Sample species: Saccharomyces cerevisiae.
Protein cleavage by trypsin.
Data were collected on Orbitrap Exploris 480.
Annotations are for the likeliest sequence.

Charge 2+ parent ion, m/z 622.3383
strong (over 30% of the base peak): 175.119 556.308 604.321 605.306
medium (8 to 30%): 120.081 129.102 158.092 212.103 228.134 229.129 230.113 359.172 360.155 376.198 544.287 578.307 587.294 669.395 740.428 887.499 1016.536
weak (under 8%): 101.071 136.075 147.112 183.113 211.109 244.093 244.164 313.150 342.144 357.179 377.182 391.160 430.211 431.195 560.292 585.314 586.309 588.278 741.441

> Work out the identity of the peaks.
147.112 y1 +K, 244.164 y2 +P, 556.308 y6, 669.395 y7 +L, 740.428 y8 +A, 887.499 y9 +F, 1016.536 y10 +E, 228.134 b2 +IN, 357.179 b3 +E, 129.102 y1-H2O, 211.109 b2-NH3, 313.150 internal PAGS, 391.160 internal NEF, 120.081 imm F

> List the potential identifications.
{"INEFALPAGSPK": 0.99}

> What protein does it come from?
Cell division control protein 53 (CDC53, Q12018), residues 418 to 429.

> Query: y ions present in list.
y1, y2, y6, y7, y8, y9 and y10.

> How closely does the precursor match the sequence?
Theoretical m/z = 622.3377, thus error = +1.0 ppm.

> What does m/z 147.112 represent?
Ion: y1. m/z: 147.112. Corresponds to the last residue (K), charge 1+.